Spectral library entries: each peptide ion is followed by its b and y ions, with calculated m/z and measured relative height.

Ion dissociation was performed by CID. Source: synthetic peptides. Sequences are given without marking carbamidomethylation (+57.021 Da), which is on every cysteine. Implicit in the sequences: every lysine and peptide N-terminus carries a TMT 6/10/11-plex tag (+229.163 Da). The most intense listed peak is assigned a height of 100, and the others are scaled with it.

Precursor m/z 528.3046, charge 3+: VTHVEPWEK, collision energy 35
284.176 = 22 "b3^2+", 329.239 = 2 "b1", 333.710 = 14 "b4^2+", 346.202 = 6 "y3^2+", 376.276 = 15 "y1",
394.729 = 100 "y4^2+", 398.232 = 68 "b5^2+", 430.286 = 2 "b2", 446.758 = 11 "b6^2+", 459.250 = 4 "y5^2+",
505.318 = 29 "y2", 539.798 = 2 "b7^2+", 567.345 = 21 "b3", 604.319 = 7 "b8^2+", 666.414 = 13 "b4",
691.398 = 11 "y3", 788.450 = 39 "y4", 795.456 = 58 "b5", 917.493 = 3 "y5"

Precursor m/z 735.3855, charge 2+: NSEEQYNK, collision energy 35
344.213 = 28 "b1", 376.276 = 38 "y1", 431.245 = 13 "b2", 455.745 = 4 "y5^2+", 490.319 = 43 "y2",
520.267 = 1 "y6^2+", 560.288 = 100 "b3", 653.382 = 36 "y3", 689.330 = 64 "b4", 781.441 = 67 "y4",
817.389 = 58 "b5", 910.483 = 53 "y5", 980.452 = 36 "b6", 1039.526 = 21 "y6", 1094.495 = 35 "b7",
1126.558 = 38 "y7"

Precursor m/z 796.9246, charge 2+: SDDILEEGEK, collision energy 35
317.202 = 3 "b1", 376.276 = 18 "y1", 432.229 = 33 "b2", 505.318 = 3 "y2", 547.256 = 100 "b3",
562.340 = 40 "y3", 660.340 = 20 "b4", 691.382 = 29 "y4", 773.424 = 20 "b5", 820.425 = 18 "y5",
902.467 = 29 "b6", 933.509 = 22 "y6", 1031.509 = 28 "b7", 1046.593 = 72 "y7", 1088.531 = 5 "b8",
1161.620 = 34 "y8", 1217.573 = 17 "b9", 1276.647 = 7 "y9"

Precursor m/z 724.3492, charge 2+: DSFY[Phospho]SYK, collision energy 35
345.197 = 96 "b1", 376.276 = 54 "y1", 432.229 = 23 "b2", 539.339 = 20 "y2", 552.254 = 4 "y6^2+",
579.298 = 17 "b3", 626.371 = 25 "y3", 822.327 = 13 "b4", 869.401 = 25 "y4", 909.359 = 6 "b5",
1016.469 = 33 "y5", 1072.423 = 27 "b6", 1103.501 = 100 "y6"

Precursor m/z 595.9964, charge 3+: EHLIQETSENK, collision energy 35
359.213 = 4 "b1", 376.276 = 17 "y1", 404.224 = 2 "y5^2+", 468.745 = 1 "y6^2+", 490.319 = 100 "y2",
496.272 = 10 "b2", 532.775 = 17 "y7^2+", 540.798 = 15 "b7^2+", 584.314 = 13 "b8^2+", 609.356 = 15 "b3",
619.361 = 26 "y3", 648.835 = 18 "b9^2+", 706.393 = 57 "y4", 722.440 = 39 "b4", 807.441 = 18 "y5",
850.498 = 7 "b5", 936.484 = 8 "y6", 979.541 = 4 "b6", 1064.542 = 3 "y7"

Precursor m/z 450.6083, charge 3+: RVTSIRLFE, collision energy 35
148.060 = 4 "y1", 193.639 = 4 "b1^2+", 295.129 = 5 "y2", 337.213 = 3 "b4^2+", 386.271 = 3 "b1",
393.755 = 5 "b5^2+", 408.213 = 100 "y3", 433.243 = 4 "y7^2+", 471.806 = 2 "b6^2+", 528.348 = 2 "b7^2+",
564.314 = 3 "y4", 601.882 = 1 "b8^2+", 677.398 = 4 "y5", 764.430 = 5 "y6", 865.478 = 2 "y7",
964.546 = 1 "y8"

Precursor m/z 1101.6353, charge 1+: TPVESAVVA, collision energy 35
331.218 = 3 "b1", 527.339 = 5 "b3", 656.382 = 20 "b4", 743.414 = 18 "b5", 771.425 = 5 "y8",
814.451 = 57 "b6", 913.519 = 100 "b7", 1012.588 = 100 "b8"

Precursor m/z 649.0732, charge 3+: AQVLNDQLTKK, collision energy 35
301.207 = 8 "b1", 367.270 = 3 "y2^2+", 376.276 = 13 "y1", 417.794 = 13 "y3^2+", 429.266 = 15 "b2",
474.336 = 10 "y4^2+", 528.334 = 17 "b3", 538.366 = 100 "y5^2+", 595.879 = 10 "y6^2+", 641.418 = 10 "b4",
709.443 = 23 "y8^2+", 733.534 = 7 "y2", 755.461 = 7 "b5", 758.977 = 14 "y9^2+", 785.472 = 14 "b10^2+",
823.006 = 20 "y10^2+", 834.581 = 15 "y3", 870.488 = 76 "b6", 947.665 = 6 "y4", 998.547 = 7 "b7",
1075.724 = 3 "y5", 1111.631 = 3 "b8", 1190.751 = 1 "y6", 1304.794 = 1 "y7"

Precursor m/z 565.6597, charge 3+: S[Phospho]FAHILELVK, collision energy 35
359.239 = 1 "y4^2+", 376.276 = 92 "y1", 397.169 = 1 "b1", 433.212 = 38 "b5^2+", 472.323 = 1 "y6^2+",
475.344 = 71 "y2", 489.754 = 29 "b6^2+", 540.853 = 8 "y7^2+", 544.237 = 2 "b2", 554.276 = 100 "b7^2+",
588.428 = 34 "y3", 610.818 = 91 "b8^2+", 615.274 = 4 "b3", 649.905 = 1 "y9^2+", 660.352 = 24 "b9^2+",
717.471 = 38 "y4", 752.333 = 11 "b4", 830.555 = 23 "y5", 865.417 = 4 "b5", 943.639 = 2 "y6"

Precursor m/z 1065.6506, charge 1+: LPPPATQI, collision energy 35
529.298 = 4 "y5", 626.351 = 11 "y6", 705.450 = 4 "b5", 723.404 = 100 "y7", 806.497 = 2 "b6",
934.556 = 3 "b7"

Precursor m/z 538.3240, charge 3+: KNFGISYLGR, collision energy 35
175.119 = 11 "y1", 232.140 = 2 "y2", 294.218 = 9 "b1^2+", 345.224 = 4 "y3", 351.239 = 28 "b2^2+",
424.773 = 18 "b3^2+", 453.284 = 49 "b4^2+", 508.288 = 9 "y4", 509.826 = 30 "b5^2+", 553.342 = 68 "b6^2+",
587.428 = 4 "b1", 595.320 = 28 "y5", 634.874 = 84 "b7^2+", 691.416 = 53 "b8^2+", 701.471 = 4 "b2",
708.404 = 11 "y6", 719.927 = 100 "b9^2+", 765.425 = 32 "y7", 905.561 = 2 "b4", 912.494 = 9 "y8",
1026.537 = 11 "y9"

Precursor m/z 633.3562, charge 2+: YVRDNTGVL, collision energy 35
231.170 = 1 "y2", 382.219 = 52 "b4^2+", 393.234 = 8 "b1", 439.240 = 11 "b5^2+", 489.764 = 6 "b6^2+",
492.302 = 11 "b2", 503.282 = 4 "y5", 518.275 = 53 "b7^2+", 567.809 = 100 "b8^2+", 618.309 = 3 "y6",
648.403 = 3 "b3", 763.430 = 15 "b4", 774.410 = 4 "y7", 873.479 = 13 "y8", 877.473 = 1 "b5",
978.521 = 2 "b6", 1035.542 = 8 "b7", 1134.610 = 4 "b8"